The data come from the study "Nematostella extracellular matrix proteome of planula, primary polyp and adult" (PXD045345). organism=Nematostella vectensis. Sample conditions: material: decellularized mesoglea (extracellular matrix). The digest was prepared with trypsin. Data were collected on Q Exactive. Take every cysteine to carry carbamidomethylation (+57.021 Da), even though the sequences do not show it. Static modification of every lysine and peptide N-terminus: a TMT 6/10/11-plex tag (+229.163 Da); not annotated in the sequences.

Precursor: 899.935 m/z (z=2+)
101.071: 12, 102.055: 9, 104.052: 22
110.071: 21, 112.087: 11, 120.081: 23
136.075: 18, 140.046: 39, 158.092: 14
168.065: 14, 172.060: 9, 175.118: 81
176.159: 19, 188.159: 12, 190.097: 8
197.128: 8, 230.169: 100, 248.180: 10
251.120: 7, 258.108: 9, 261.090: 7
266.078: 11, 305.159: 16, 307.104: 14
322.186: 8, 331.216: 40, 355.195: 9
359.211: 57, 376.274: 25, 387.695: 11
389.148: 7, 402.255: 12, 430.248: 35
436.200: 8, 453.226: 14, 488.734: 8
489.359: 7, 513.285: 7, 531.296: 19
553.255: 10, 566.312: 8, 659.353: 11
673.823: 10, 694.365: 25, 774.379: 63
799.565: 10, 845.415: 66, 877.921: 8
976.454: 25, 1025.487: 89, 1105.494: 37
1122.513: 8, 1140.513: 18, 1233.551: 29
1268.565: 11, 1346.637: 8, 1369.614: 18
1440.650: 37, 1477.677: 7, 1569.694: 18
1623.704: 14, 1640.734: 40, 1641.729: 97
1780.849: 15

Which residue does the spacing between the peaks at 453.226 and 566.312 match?
They sit 113.086 apart, and that matches leucine or isoleucine (L/I) (residue mass 113.084).

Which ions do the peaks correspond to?
175.12 [y1]; 322.19 [y2]; 453.23 [y3]; 566.31 [y4]; 694.37 [y5]; 1025.49 [y8]; 1140.51 [y9]; 1268.57 [y10]; 1369.61 [y11]; 1440.65 [y12]; 359.21 [b1]; 430.25 [b2]; 531.30 [b3]; 659.35 [b4]; 774.38 [b5]; 845.42 [b6]; 976.45 [b7]; 1105.49 [b8]; 1233.55 [b9]; 1346.64 [b10]; 1477.68 [b11]; 158.09 [y1-NH3]; 305.16 [y2-NH3]; 436.20 [y3-NH3]; 1122.51 [y9-H2O]; 513.29 [b3-H2O]; 331.22 [a1]; 402.26 [a2]; 258.11 [EQ internal]; 261.09 [ME internal]; 389.15 [MEQ internal]; 101.07 [imm Q]; 102.06 [imm E]; 104.05 [imm M]; 112.09 [imm R-NH3]; 120.08 [imm F]; 230.17 [tag ion]

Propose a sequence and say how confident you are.
#1 EATQDAMEQLMFR: 0.99

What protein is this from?
E3 ubiquitin-protein ligase listerin (NEMVEDRAFT_v1g88843, A7RPD9), residues 57 to 69.